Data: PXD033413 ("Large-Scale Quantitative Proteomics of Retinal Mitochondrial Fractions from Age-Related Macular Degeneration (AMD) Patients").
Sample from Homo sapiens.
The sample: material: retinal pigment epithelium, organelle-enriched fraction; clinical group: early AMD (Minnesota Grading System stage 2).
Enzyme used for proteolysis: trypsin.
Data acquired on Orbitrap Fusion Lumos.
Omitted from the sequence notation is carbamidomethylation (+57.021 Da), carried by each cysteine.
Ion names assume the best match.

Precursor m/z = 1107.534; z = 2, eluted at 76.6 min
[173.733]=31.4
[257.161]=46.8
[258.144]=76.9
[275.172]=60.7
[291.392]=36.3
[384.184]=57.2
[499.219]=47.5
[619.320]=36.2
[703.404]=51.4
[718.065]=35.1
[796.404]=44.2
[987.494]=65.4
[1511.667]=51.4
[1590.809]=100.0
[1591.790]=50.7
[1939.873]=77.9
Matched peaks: y2+ 275.172, y6+ 703.404, y13+ 1590.809, y17++ 987.494, b13+ 1511.667, b17+ 1939.873, y2-H2O+ 257.161, y2-NH3+ 258.144, internal PGTQ 384.184
First choice: (-17.03)-QEPGTQPYNIREDSILDQK
Chance of being right: 60%
Other candidates: none